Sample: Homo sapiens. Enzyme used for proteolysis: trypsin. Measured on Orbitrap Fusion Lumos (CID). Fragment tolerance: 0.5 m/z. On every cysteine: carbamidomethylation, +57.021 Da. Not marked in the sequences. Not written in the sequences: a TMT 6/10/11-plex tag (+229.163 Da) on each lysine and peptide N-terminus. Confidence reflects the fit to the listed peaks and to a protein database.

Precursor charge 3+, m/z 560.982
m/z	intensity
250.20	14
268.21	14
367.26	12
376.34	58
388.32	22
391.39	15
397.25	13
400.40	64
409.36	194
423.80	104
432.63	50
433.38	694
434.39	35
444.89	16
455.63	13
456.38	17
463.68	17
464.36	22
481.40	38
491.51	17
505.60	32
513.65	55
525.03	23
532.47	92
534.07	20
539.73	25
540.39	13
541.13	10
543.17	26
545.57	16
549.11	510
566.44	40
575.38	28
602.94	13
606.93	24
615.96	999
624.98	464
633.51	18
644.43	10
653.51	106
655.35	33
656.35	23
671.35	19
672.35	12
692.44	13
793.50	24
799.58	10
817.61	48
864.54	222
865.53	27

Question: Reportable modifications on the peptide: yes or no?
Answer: Negative.

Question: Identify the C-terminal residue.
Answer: Lysine, written K.

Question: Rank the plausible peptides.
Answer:
* NNSFTAPSTVGK	99%

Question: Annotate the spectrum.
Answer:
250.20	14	unknown
268.21	14	unknown
367.26	12	unknown
376.34	58	y1
388.32	22	unknown
391.39	15	unknown
397.25	13	unknown
400.40	64	y6-H2O++
409.36	194	y6++
423.80	104	b6-H2O++
432.63	50	unknown
433.38	694	y2
434.39	35	y2 13C
444.89	16	unknown
455.63	13	unknown
456.38	17	unknown
463.68	17	unknown
464.36	22	unknown
481.40	38	b7++
491.51	17	unknown
505.60	32	unknown
513.65	55	unknown
525.03	23	b8++
532.47	92	y3
534.07	20	unknown
539.73	25	unknown
540.39	13	unknown
541.13	10	unknown
543.17	26	unknown
545.57	16	unknown
549.11	510	unknown
566.44	40	b9-H2O++
575.38	28	b9++
602.94	13	unknown
606.93	24	unknown
615.96	999	b10-H2O++
624.98	464	b10++
633.51	18	unknown
644.43	10	unknown
653.51	106	b11++
655.35	33	unknown
656.35	23	unknown
671.35	19	unknown
672.35	12	unknown
692.44	13	unknown
793.50	24	b5
799.58	10	unknown
817.61	48	y6
864.54	222	b6
865.53	27	b6 13C

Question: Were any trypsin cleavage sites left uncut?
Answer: Missed cleavages: none.